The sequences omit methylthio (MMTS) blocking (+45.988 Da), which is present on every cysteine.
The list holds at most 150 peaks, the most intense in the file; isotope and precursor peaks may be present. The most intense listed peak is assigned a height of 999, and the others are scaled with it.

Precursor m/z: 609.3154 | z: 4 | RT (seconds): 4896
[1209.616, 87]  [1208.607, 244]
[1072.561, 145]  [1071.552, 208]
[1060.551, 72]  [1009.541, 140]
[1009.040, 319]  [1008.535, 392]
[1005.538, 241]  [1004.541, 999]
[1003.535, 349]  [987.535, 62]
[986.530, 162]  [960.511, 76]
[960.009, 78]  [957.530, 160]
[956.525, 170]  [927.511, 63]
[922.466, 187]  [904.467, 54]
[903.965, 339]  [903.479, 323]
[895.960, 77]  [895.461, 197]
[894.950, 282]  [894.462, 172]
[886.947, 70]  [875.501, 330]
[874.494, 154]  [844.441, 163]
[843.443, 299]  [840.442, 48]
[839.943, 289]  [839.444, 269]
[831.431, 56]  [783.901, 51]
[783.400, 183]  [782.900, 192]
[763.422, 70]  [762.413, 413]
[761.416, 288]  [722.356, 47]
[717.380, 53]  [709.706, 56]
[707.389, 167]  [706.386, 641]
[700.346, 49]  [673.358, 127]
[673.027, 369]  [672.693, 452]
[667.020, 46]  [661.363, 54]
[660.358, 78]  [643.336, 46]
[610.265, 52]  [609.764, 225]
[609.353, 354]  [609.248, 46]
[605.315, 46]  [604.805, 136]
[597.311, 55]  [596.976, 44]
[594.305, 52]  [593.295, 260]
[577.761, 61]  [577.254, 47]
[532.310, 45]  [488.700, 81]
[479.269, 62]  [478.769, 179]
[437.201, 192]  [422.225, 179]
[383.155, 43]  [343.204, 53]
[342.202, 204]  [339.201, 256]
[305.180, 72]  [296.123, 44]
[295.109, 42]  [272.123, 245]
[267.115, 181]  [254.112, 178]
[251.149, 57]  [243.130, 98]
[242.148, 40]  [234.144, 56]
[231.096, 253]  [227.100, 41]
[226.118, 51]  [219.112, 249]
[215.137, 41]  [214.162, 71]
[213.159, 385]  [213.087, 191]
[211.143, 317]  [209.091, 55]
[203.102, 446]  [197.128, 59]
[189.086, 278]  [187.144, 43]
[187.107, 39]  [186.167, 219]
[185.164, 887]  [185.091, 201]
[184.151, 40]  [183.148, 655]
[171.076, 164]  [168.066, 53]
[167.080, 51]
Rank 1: STTEPIQLNNKHDLHLRPGTY 99%
Monoisotopic mass: 2433.2401 Da; Matched intensity: 40%; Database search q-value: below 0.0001; Neutral mass: 2433.232 Da; Order not fixed by the main ion series: S1-T2, T3-E4, I6-Q7, N9-K11, P18-Y21
Assignments: 171.076 b2-18, 189.086 b2, 272.123 b3-18, 339.201 int PIQ, 422.225 y7(2+), 437.201 y4, 478.769 y8(2+), 479.269 y8(2+) 13C, 593.295 y5, 604.805 y10(2+), 672.693 y17(3+), 673.027 y17(3+) 13C, 673.358 y17(3+) 13C2, 706.386 y6, 707.389 y6 13C, 782.900 y13(2+), 783.400 y13(2+) 13C, 783.901 y13(2+) 13C2, 839.444 y14(2+), 839.943 y14(2+) 13C, 840.442 y14(2+) 13C2, 843.443 y7, 844.441 y7 13C, 894.462 y15-18(2+), 894.950 y15-17(2+), 956.525 y8, 957.530 y8 13C, 960.009 y16(2+), 960.511 y16(2+) 13C, 1008.535 y17(2+), 1009.040 y17(2+) 13C, 1009.541 y17(2+) 13C2, 1071.552 y9, 1072.561 y9 13C, 1208.607 y10, 1209.616 y10 13C
Probable co-eluting peptide: VIELTQNLASK/2 at m/z 608.35, with 213.159 b2, 234.144 y2, 305.180 y3, 342.202 b3, 532.310 y5, 761.416 y7, 874.494 y8, 1003.535 y9

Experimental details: Taxon: Saccharomyces cerevisiae. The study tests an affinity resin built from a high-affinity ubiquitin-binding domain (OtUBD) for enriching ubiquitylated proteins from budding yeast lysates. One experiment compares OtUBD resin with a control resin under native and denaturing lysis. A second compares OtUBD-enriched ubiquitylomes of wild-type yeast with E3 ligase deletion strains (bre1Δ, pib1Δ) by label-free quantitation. Recorded for this sample: material: whole cell lysate, affinity pulldown eluate; medium: YPD; time: mid-exponential phase. The digest was prepared with trypsin. Acquired on Q Exactive.